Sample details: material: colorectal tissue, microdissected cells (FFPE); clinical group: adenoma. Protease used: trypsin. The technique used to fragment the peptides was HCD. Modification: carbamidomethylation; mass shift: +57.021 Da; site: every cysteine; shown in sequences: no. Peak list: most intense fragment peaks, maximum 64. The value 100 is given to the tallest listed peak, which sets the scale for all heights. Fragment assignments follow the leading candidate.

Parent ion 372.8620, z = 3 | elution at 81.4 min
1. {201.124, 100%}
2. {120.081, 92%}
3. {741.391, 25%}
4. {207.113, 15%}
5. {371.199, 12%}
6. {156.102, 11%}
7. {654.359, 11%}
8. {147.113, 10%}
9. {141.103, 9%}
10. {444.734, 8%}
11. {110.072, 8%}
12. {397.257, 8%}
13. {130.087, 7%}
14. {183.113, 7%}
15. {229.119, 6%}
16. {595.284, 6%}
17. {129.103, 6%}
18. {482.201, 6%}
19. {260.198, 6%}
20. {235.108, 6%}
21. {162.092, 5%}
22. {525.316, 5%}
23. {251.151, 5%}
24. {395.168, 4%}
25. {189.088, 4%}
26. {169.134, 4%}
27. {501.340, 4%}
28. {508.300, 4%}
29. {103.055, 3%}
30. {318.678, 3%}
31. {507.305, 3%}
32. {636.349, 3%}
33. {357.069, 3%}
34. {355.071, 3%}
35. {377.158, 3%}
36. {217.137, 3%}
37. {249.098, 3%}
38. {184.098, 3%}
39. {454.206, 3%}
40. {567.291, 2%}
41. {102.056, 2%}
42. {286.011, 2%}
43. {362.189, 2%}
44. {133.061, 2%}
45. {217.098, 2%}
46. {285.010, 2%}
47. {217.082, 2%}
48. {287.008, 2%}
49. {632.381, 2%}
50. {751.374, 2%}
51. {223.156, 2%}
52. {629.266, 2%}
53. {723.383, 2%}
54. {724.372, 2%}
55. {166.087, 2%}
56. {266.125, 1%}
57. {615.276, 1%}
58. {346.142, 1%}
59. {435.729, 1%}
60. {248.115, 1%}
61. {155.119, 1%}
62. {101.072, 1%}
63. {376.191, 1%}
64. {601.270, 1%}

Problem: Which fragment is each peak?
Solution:
| m/z | ion |
|---|---|
| 147.113 | y1 +K |
| 260.198 | y2 +L |
| 397.257 | y3 +H |
| 525.316 | y4 +Q |
| 654.359 | y5 +E |
| 741.391 | y6 +S |
| 371.199 | y6++ |
| 444.734 | y7++ +F |
| 229.119 | b2 +DI |
| 376.191 | b3 +F |
| 129.103 | y1-H2O |
| 130.087 | y1-NH3 |
| 507.305 | y4-H2O |
| 636.349 | y5-H2O |
| 318.678 | y5-H2O++ |
| 723.383 | y6-H2O |
| 435.729 | y7-H2O++ |
| 201.124 | a2 |
| 189.088 | internal-SE-CO |
| 207.113 | internal-FS-CO |
| 217.082 | internal-SE |
| 217.098 | internal-FS-H2O |
| 223.156 | internal-HL-CO |
| 235.108 | internal-FS |
| 251.151 | internal-HL |
| 266.125 | internal-QH |
| 377.158 | internal-EQH-H2O |
| 395.168 | internal-EQH |
| 482.201 | internal-SEQH |
| 101.072 | Imm-Q |
| 102.056 | Imm-E |
| 110.072 | Imm-H |
| 120.081 | Imm-F |

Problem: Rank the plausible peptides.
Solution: DIFSEQHLK - 99%

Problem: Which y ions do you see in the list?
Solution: y1, y2, y3, y4, y5, y6 and y7.